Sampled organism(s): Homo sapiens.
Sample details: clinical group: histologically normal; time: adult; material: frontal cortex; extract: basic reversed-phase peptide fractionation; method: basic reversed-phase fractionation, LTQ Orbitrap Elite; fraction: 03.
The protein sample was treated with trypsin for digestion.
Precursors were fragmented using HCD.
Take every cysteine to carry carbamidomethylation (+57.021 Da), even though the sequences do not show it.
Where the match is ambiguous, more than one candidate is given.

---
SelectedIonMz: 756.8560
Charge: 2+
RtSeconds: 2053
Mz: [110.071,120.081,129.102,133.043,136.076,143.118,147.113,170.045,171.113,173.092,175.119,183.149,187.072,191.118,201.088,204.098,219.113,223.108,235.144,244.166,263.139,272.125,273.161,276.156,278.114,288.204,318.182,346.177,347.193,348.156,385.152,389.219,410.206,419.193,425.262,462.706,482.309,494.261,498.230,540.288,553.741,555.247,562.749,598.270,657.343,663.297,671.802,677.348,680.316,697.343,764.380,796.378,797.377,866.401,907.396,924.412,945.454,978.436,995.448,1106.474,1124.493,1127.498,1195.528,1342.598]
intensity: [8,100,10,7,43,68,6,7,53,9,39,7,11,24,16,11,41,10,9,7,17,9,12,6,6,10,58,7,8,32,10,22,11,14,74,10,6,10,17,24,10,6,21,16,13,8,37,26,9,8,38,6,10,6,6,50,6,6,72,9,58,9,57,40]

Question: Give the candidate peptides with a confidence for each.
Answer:
1) AVFAEACSHDHLR, 0.99

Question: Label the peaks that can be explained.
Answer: {"110.071": "immonium H", "120.081": "immonium F", "133.043": "immonium C(cam)", "143.118": "a2", "171.113": "b2", "173.092": "internal AE-28", "175.119": "y1", "191.118": "internal FA-28", "201.088": "internal AE", "219.113": "internal FA", "272.125": "internal AEA", "288.204": "y2", "318.182": "b3", "348.156": "internal FAE", "389.219": "b4", "419.193": "internal FAEA", "425.262": "y3", "462.706": "y7(2+)", "498.230": "y8(2+)", "540.288": "y4", "553.741": "y9-18(2+)", "562.749": "y9(2+)", "598.270": "y10(2+)", "671.802": "y11(2+)", "677.348": "y5", "764.380": "y6", "924.412": "y7", "995.448": "y8", "1106.474": "y9-18", "1124.493": "y9", "1195.528": "y10", "1342.598": "y11"}

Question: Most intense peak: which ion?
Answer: At m/z 120.081 the ion is immonium F, which denotes the immonium ion of phenylalanine.

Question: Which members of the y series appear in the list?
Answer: y1, y2, y3, y4, y5, y6, y7, y8, y9, y10 and y11.

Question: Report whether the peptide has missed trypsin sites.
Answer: Missed sites: 0.